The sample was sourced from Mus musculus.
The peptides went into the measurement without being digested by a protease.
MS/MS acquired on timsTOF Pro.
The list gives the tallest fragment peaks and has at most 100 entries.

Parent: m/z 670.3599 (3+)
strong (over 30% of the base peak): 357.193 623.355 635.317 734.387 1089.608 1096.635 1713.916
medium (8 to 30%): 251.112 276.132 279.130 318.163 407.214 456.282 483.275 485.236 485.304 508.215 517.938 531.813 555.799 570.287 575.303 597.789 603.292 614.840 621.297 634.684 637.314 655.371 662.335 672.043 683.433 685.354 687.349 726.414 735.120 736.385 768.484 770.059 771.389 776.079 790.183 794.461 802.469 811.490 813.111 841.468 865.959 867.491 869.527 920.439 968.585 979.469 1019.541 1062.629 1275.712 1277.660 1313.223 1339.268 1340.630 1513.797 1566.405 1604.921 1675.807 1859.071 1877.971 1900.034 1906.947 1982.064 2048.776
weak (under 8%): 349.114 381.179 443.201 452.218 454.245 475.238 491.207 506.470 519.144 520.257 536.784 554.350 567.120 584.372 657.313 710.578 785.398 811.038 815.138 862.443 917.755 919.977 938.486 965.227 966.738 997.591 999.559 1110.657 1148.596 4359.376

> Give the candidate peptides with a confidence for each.
MFQTLIQKVWVPMKPY (prob. 0.99)

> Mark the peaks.
mz,ion
279.130,y2
318.163,y5++
357.193,internal-PMK
452.218,y7-NH3++
454.245,internal-PMKP
456.282,internal-QTLI
508.215,b4
520.257,y4-H2O
536.784,b9-NH3++
603.292,b5-H2O
621.297,b5
635.317,y5
734.387,b6
862.443,b7
865.959,b14++
1019.541,y8
1089.608,b9
1275.712,b10
1713.916,b14-NH3

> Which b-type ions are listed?
b4, b5, b6, b7, b9, b10 and b14.

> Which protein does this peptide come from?
ATP synthase F(0) complex subunit j, mitochondrial (Atp5mj, P56379), residues 1 to 16.

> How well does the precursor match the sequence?
The calculated value is m/z 670.3632, and the resulting error is -5.0 ppm.